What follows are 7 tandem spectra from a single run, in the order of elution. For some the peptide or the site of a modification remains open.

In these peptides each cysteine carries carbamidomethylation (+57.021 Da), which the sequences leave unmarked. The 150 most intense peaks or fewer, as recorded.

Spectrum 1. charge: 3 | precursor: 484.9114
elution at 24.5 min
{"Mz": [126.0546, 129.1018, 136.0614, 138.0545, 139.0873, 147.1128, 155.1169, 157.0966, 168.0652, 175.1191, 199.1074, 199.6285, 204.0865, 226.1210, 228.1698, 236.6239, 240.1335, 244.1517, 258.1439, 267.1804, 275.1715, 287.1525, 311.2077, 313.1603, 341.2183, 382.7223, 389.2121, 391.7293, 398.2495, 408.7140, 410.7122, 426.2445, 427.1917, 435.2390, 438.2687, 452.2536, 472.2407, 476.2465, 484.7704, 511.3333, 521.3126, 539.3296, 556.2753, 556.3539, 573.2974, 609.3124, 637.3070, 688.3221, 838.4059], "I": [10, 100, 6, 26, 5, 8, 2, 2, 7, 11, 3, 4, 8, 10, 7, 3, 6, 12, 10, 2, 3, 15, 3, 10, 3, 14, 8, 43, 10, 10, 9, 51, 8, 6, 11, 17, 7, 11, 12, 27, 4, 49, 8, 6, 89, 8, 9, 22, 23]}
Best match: RSS[Phospho]IIKDPSNQK 60%; or RS[Phospho]SIIKDPSNQK 40%
These differ only in where the modification sits.
Protein's organism: Homo sapiens
Annotated peaks (top candidate): 129.1018: y1-H2O, 147.1128: y1, 258.1439: y2-NH3, 275.1715: y2, 287.1525: y5^2, 313.1603: b3-H3PO4, 389.2121: y3, 391.7293: b7-H3PO4^2, 408.7140: y7^2, 426.2445: b4-H3PO4, 427.1917: int(PSNQ), 452.2536: parent-H3PO4^3, 476.2465: y4, 539.3296: b5-H3PO4, 556.2753: y5-NH3, 573.2974: y5, 609.3124: a5, 637.3070: b5, 688.3221: y6

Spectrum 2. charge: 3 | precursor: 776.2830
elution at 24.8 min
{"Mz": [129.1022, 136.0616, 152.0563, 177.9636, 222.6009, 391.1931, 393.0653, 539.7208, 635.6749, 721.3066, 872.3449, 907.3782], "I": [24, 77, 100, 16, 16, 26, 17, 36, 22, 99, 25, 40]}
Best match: KGDVEGS[Phospho]QS[Phospho]QDEGEGSGESER 60%
Annotated peaks: 391.1931: y3, 539.7208: b10-H3PO4^2, 721.3066: y7, 907.3782: y9

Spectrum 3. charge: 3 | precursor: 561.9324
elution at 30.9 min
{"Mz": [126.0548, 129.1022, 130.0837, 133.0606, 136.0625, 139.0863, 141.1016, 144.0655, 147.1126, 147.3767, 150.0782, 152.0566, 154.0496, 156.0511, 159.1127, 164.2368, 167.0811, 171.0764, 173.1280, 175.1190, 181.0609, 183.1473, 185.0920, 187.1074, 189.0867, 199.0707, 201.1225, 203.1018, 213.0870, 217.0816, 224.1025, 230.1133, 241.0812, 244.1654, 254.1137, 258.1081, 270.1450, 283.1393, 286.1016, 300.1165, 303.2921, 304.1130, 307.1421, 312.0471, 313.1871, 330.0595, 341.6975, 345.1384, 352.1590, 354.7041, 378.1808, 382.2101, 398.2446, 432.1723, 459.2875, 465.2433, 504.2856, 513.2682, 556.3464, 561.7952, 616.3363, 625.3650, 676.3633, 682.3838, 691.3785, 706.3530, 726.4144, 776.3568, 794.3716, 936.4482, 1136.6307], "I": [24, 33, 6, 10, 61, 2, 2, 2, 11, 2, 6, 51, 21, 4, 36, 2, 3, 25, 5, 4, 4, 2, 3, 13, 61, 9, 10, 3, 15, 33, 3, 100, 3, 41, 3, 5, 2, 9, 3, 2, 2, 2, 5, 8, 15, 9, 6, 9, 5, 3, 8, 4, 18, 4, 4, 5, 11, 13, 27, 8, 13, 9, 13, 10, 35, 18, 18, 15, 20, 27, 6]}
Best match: SESQESLVTS[Phospho]PSKPK 98%
Formula: C67H115N18O30P | Error: -0.6 ppm | Protein's organism: Homo sapiens | Order not fixed by the main ion series: S1-E2, E5-S10, S12-K13
Annotated peaks: 129.1022: y1-H2O, 130.0837: y1-NH3, 147.1126: y1, 189.0867: a2, 199.0707: b2-H2O, 217.0816: b2, 244.1654: y2, 286.1016: b3-H2O, 304.1130: b3, 313.1871: y6-H3PO4^2, 345.1384: int(ESQ), 432.1723: b4, 459.2875: y4, 556.3464: y5, 625.3650: y6-H3PO4, 726.4144: y7-H3PO4

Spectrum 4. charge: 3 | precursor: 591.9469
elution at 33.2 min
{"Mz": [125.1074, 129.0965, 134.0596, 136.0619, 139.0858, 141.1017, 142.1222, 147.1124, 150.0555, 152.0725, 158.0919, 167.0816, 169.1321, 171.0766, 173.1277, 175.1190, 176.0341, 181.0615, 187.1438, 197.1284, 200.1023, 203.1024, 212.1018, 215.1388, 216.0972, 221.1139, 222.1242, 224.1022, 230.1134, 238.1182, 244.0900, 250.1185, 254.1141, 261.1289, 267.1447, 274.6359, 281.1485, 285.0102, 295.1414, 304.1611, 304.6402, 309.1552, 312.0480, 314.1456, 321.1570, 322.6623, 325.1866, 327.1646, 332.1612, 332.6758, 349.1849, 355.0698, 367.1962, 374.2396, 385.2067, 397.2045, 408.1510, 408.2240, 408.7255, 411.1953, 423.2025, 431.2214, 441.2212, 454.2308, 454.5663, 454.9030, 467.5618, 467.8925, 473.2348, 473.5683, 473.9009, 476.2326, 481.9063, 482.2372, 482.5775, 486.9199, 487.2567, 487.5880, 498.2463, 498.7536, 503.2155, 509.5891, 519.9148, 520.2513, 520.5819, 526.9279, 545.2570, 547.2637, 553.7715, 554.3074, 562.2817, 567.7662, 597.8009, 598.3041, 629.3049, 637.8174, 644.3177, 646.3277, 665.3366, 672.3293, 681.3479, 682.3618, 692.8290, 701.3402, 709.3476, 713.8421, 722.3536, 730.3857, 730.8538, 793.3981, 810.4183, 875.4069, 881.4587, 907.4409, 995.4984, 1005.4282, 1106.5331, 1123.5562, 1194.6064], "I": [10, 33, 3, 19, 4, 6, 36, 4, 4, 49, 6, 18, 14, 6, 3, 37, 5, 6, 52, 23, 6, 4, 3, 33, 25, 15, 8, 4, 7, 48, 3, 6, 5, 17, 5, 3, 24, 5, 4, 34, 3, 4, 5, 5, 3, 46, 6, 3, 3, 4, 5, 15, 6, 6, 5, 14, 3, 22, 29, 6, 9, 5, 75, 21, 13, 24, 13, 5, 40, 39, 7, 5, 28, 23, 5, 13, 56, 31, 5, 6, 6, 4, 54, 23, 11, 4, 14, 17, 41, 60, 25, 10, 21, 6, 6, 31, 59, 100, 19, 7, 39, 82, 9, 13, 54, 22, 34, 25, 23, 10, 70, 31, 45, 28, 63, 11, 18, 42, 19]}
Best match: LTTS[Phospho]PAQNAQQLHER 70%; or LTT[Phospho]SPAQNAQQLHER 20%; or LT[Phospho]TSPAQNAQQLHER 5%
These differ only in where the modification sits.
Protein's organism: Homo sapiens
Annotated peaks (top candidate): 158.0919: y1-NH3, 175.1190: y1, 187.1438: a2, 197.1284: b2-H2O, 200.1023: int(AQ), 203.1024: int(TT), 215.1388: b2, 221.1139: y3^2, 304.1611: y2, 314.1456: int(AQN), 332.6758: y5-H2O^2, 385.2067: b4-H3PO4, 397.2045: y6-NH3^2, 411.1953: int(PAQN), 441.2212: y3, 482.2372: int(PAQNA), 553.7715: y9-NH3^2, 554.3074: y4, 562.2817: y9^2, 597.8009: y10^2, 598.3041: y10^2 M+1, 637.8174: y11-NH3^2, 646.3277: y11^2, 665.3366: y5-NH3, 681.3479: b7-H3PO4, 682.3618: y5, 793.3981: y6-NH3, 810.4183: y6, 881.4587: y7, 995.4984: y8, 1106.5331: y9-NH3, 1123.5562: y9, 1194.6064: y10

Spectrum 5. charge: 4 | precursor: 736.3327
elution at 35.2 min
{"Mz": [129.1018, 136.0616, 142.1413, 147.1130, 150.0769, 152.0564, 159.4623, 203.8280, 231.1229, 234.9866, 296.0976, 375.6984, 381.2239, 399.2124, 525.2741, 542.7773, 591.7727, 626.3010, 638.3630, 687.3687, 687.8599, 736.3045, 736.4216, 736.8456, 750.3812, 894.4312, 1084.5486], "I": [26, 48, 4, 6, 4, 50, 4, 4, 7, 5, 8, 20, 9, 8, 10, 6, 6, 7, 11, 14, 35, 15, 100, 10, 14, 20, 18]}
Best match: KHTEDTISVASSLHSS[Phospho]PPAS[Phospho]PQGSPHK 30%; or KHTEDTISVAS[Phospho]SLHSSPPAS[Phospho]PQGSPHK 5%; or KHTEDTISVASS[Phospho]LHSSPPAS[Phospho]PQGSPHK 5%; or KHTEDTIS[Phospho]VASSLHSSPPAS[Phospho]PQGSPHK 5%
These differ only in where the modification sits.
Annotated peaks (top candidate): 129.1018: y1-H2O, 147.1130: y1, 375.6984: y7^2, 381.2239: y3, 525.2741: y5, 542.7773: y11-H3PO4^2, 591.7727: y11^2, 750.3812: y7, 894.4312: b8-H2O, 1084.5486: y11-H3PO4

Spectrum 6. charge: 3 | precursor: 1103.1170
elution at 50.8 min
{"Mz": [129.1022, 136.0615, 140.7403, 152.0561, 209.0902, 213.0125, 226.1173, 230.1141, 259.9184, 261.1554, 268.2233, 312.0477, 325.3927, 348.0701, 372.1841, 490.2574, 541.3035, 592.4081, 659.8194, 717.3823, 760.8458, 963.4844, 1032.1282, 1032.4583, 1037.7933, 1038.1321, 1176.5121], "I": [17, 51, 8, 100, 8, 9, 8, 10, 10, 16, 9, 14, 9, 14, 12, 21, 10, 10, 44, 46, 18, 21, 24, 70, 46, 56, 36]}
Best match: T[Phospho]PLS[Phospho]FTNPLHSDDSDSDERNSDGAVTQNK 20%; or T[Phospho]PLSFT[Phospho]NPLHSDDSDSDERNSDGAVTQNK 10%; or T[Phospho]PLSFTNPLHS[Phospho]DDSDSDERNSDGAVTQNK 5%; or TPLSFTNPLHS[Phospho]DDS[Phospho]DSDERNSDGAVTQNK 5%
These differ only in where the modification sits.
Annotated peaks (top candidate): 129.1022: y1-H2O, 261.1554: y2, 372.1841: y3-NH3, 490.2574: y4, 659.8194: y12^2, 717.3823: y7, 760.8458: y14^2

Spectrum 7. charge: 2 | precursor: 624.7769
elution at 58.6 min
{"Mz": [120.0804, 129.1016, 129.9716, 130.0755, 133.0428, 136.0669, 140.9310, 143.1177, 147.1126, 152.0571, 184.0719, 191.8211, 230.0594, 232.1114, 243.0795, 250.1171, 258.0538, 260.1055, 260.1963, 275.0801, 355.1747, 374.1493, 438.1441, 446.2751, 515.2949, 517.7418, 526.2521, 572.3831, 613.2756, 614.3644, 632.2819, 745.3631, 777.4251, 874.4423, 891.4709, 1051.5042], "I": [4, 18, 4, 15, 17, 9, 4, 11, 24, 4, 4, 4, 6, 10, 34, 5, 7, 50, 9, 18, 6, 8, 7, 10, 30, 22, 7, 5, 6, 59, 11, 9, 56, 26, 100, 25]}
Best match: VCNYVS[Phospho]WIK 99%
Formula: C54H82N13O17PS | Error: -1.4 ppm | Protein's organism: Bos taurus | Order not fixed by the main ion series: V1-C2, Y4-V5
Annotated peaks: 129.1016: y1-H2O, 133.0428: C(cam) immonium, 147.1126: y1, 232.1114: a2, 260.1055: b2, 260.1963: y2, 275.0801: int(CN), 374.1493: b3, 438.1441: int(CNY), 446.2751: y3, 515.2949: y4-H3PO4, 526.2521: y8-H3PO4^2, 613.2756: y4, 614.3644: y5-H3PO4, 777.4251: y6-H3PO4, 891.4709: y7-H3PO4, 1051.5042: y8-H3PO4

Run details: The sample is from Homo sapiens. Sample details: material: cancer cell line. Proteins were digested with trypsin. Instrument for these spectra: Q Exactive Plus.